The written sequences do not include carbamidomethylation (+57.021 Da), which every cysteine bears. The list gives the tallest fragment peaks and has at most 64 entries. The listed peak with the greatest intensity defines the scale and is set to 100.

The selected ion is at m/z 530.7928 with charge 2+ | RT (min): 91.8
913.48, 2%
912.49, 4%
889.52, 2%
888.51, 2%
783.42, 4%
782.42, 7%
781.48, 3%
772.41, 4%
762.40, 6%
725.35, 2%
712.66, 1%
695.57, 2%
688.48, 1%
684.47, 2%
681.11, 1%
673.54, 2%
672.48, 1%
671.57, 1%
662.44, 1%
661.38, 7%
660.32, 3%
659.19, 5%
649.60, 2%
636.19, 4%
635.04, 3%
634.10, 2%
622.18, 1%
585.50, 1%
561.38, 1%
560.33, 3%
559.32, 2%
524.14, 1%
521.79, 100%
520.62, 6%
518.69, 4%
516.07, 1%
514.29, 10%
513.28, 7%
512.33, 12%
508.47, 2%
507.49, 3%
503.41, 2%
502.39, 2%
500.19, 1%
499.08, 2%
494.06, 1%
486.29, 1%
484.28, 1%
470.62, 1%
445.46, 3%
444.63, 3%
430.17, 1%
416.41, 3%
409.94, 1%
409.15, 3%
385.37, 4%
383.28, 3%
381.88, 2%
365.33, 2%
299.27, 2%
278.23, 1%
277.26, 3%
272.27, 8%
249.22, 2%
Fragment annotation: 272.27 [y2 +PR], 385.37 [y3 +I], 514.29 [y4 +E], 661.38 [y5 +F], 762.40 [y6 +T], 381.88 [y6 2+], 383.28 [b4-NH3], 772.41 [b7-NH3], 521.79 [precursor-H2O 2+], 662.44 [y5 iso1]
Potential peptides:
1. QGLTFEIPR: 99%
Modified residues: none | Mass error: -0.2 ppm | Backbone bonds with an ion: 5 of 8 | Precursor neutral mass: 1059.571 Da

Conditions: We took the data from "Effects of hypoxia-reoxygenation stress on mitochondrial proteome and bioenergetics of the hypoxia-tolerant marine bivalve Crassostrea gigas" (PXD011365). Species: Magallana gigas. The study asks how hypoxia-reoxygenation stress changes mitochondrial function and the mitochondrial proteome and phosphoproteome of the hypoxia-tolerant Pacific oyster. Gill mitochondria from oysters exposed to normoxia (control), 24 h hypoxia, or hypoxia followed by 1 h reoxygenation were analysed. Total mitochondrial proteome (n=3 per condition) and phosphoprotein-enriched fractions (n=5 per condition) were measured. Sample details: material: gill mitochondria; extract: phosphoprotein-enriched mitochondrial proteins. Digested with trypsin. Note that fragmentation was by CID. Fragment masses are of low resolution, good to about 0.5 m/z.